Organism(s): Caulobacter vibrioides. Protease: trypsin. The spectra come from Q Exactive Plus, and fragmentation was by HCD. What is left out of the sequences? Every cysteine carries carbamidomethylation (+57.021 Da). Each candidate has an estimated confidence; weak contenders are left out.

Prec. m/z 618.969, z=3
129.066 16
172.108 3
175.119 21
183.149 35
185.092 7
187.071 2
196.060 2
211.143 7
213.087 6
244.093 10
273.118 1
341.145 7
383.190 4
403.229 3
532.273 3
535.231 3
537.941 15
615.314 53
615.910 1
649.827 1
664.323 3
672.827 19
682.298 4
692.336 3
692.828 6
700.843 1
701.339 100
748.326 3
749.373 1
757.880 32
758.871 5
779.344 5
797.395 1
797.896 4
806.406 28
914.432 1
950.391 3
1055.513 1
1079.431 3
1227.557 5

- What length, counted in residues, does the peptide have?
  Peptide length = 17 residues.

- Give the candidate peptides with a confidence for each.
  GADPIGN(+0.98)GQLNREELDR, probability 0.99

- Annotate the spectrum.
  129.066 -> b2, 175.119 -> y1, 183.149 -> internal PI-CO, 185.092 -> internal DP-CO, 187.071 -> internal AD, 211.143 -> internal PI, 213.087 -> internal DP, 244.093 -> b3, 273.118 -> y2-NH3, 341.145 -> b4, 383.190 -> internal DPIG, 403.229 -> y3, 532.273 -> y4, 537.941 -> y14³⁺, 615.314 -> y10²⁺, 672.827 -> y11²⁺, 692.336 -> y12-H2O²⁺, 692.828 -> y12-NH3²⁺, 701.339 -> y12²⁺, 749.373 -> y13-NH3²⁺, 757.880 -> y13²⁺, 797.395 -> y14-H2O²⁺, 797.896 -> y14-NH3²⁺, 806.406 -> y14²⁺, 914.432 -> y7-NH3